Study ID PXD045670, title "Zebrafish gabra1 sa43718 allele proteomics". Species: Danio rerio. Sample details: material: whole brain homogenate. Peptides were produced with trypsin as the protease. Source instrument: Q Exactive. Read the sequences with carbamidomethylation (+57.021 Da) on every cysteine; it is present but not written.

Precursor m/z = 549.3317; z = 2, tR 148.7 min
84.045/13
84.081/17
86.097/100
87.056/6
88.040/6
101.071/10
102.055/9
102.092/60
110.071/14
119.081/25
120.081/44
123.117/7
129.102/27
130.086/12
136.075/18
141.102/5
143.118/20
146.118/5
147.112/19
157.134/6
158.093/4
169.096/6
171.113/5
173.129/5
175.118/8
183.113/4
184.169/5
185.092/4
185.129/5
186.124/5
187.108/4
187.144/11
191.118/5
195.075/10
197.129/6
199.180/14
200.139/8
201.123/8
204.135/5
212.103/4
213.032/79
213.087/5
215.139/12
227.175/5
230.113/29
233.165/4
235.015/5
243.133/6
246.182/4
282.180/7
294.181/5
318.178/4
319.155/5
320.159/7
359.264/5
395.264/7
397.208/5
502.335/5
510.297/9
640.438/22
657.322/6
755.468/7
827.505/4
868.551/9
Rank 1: TQIDPALLVK
Confidence: 99%
Modified residues: none
Elemental formula: C50H88N12O15
Theoretical neutral mass: 1096.6492 Da
Precursor error: -0.3 ppm
Explained intensity: 38%
Backbone bonds with an ion: 6 of 9
Protein match: Remodeling and spacing factor 1 isoform X1 (rsf1b.1, A0A8M6Z8X0)
Position in protein: 284-293
Precursor neutral mass: 1096.649 Da
Fragment ions:
147.112,y1
246.182,y2
359.264,y3
640.438,y6
755.468,y7
868.551,y8
230.113,b2
129.102,y1-H2O
130.086,y1-NH3
212.103,b2-H2O
213.087,b2-NH3
282.180,internal PAL
395.264,internal PALL
397.208,internal IDPA
84.045,imm(Q-NH3)
84.081,imm(K-NH3)
86.097,imm(L/I)
88.040,imm(D)
101.071,imm(Q)